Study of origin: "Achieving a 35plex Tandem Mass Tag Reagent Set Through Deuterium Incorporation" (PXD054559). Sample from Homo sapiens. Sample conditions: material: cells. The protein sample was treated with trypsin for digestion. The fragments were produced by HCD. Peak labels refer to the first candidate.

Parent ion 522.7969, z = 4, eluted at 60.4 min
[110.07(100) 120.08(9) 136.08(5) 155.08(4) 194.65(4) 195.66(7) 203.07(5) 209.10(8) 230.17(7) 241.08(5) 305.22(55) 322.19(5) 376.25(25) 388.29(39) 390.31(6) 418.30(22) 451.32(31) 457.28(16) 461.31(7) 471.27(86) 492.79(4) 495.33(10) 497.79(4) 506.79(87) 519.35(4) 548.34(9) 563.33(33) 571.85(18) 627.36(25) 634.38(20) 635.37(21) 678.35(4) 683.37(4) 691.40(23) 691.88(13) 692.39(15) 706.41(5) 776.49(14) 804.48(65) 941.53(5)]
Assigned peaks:
mz,ion
451.32,y1
548.34,y2
635.37,y3
706.41,y4
418.30,b1
519.35,b2
634.38,b3
691.40,b4
804.48,b5
941.53,b6
471.27,b6++
506.79,b7++
563.33,b8++
627.36,b9++
691.88,b10++
497.79,b7-H2O++
683.37,b10-NH3++
390.31,a1
776.49,a5
209.10,internal HA
322.19,internal LHA
110.07,immonium H
305.22,whole tag
692.39,b10++ isotope
Candidate sequences:
#1 [TMTpro]-ITDGLHALQEASN[Ammonia-loss]K[TMTpro] [leaning, 75%]